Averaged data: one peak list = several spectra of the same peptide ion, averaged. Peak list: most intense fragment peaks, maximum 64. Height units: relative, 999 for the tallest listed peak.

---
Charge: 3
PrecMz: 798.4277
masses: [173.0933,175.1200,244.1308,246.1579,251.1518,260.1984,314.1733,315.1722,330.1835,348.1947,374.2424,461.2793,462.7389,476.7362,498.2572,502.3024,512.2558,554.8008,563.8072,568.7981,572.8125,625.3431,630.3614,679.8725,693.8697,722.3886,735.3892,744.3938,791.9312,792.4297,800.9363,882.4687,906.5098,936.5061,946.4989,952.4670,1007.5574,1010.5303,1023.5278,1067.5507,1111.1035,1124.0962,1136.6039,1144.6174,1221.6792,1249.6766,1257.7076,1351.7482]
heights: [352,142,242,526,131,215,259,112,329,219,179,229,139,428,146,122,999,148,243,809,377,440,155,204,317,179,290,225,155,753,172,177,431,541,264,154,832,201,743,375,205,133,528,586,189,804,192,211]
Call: TAAAADRTGHALLHTLYQQNLK [99%]
Modified residues: none | Monoisotopic mass: 2392.2611 Da | Explained intensity: 71% | From protein: Succinate dehydrogenase flavoprotein subunit (sdhA, P0AC41) | Residues: 134-155 | Protein's organism: Escherichia coli
Peak annotations:
- b2, 173.0933
- b3, 244.1308
- internal-LH, 251.1518
- y2, 260.1984
- b4, 315.1722
- y3, 374.2424
- b10^2, 476.7362
- y4, 502.3024
- b11^2, 512.2558
- y9-H2O^2, 563.8072
- b12^2, 568.7981
- y9^2, 572.8125
- b13^2, 625.3431
- y5, 630.3614
- b14^2, 693.8697
- b15-H2O^2, 735.3892
- b15^2, 744.3938
- b16-H2O^2, 791.9312
- precursor-H2O^3, 792.4297
- b16^2, 800.9363
- b17^2, 882.4687
- y7, 906.5098
- b18^2, 946.4989
- b10, 952.4670
- y8, 1007.5574
- b19^2, 1010.5303
- b20^2, 1067.5507
- y20^2, 1111.1035
- b21^2, 1124.0962
- y9, 1144.6174
- a13, 1221.6792
- b13, 1249.6766
- y10, 1257.7076

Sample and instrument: Sample origin: Escherichia coli. Fragmentation by HCD.